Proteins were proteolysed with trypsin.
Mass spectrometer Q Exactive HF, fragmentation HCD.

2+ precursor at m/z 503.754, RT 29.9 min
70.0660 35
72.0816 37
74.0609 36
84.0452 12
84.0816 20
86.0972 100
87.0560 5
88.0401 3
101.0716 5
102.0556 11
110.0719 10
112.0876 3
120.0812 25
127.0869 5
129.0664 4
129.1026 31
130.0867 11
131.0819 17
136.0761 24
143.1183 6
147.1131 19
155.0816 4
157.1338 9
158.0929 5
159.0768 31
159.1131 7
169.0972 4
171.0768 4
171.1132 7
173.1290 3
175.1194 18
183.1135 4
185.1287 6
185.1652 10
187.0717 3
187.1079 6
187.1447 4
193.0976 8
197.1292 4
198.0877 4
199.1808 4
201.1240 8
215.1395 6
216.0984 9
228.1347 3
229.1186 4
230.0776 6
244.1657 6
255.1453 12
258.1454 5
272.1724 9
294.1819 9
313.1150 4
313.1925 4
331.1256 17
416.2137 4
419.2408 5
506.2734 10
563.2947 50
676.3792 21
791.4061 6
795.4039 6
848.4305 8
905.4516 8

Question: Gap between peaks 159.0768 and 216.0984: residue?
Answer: Between the peaks lies a gap of 57.0216, matching glycine (G), for which the residue mass is 57.0215.

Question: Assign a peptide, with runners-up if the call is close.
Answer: TGGDLGSFPR (almost certain)

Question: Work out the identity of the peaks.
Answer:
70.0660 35 imm(P)
72.0816 37 unassigned
74.0609 36 a1
84.0452 12 unassigned
84.0816 20 unassigned
86.0972 100 imm(L/I)
87.0560 5 unassigned
88.0401 3 imm(D)
101.0716 5 unassigned
102.0556 11 unassigned
110.0719 10 unassigned
112.0876 3 imm(R-NH3)
120.0812 25 imm(F)
127.0869 5 unassigned
129.0664 4 unassigned
129.1026 31 unassigned
130.0867 11 unassigned
131.0819 17 a2
136.0761 24 unassigned
143.1183 6 internal LG-CO
147.1131 19 unassigned
155.0816 4 unassigned
157.1338 9 unassigned
158.0929 5 y1-NH3
159.0768 31 b2
159.1131 7 unassigned
169.0972 4 unassigned
171.0768 4 unassigned
171.1132 7 internal LG
173.1290 3 unassigned
175.1194 18 y1
183.1135 4 unassigned
185.1287 6 unassigned
185.1652 10 unassigned
187.0717 3 unassigned
187.1079 6 unassigned
187.1447 4 unassigned
193.0976 8 unassigned
197.1292 4 unassigned
198.0877 4 b3-H2O
199.1808 4 unassigned
201.1240 8 internal DL-CO
215.1395 6 unassigned
216.0984 9 b3
228.1347 3 unassigned
229.1186 4 internal DL
230.0776 6 internal GGD
244.1657 6 unassigned
255.1453 12 y2-NH3
258.1454 5 internal LGS
272.1724 9 y2
294.1819 9 unassigned
313.1150 4 b4-H2O
313.1925 4 unassigned
331.1256 17 b4
416.2137 4 unassigned
419.2408 5 y3
506.2734 10 y4
563.2947 50 y5
676.3792 21 y6
791.4061 6 y7
795.4039 6 unassigned
848.4305 8 y8
905.4516 8 y9

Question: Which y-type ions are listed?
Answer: y1, y2, y3, y4, y5, y6, y7, y8 and y9.

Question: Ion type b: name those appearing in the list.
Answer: b2, b3 and b4.

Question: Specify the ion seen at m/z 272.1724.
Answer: At m/z 272.1724: y2, corresponding to the last 2 residues (PR), charge 1+.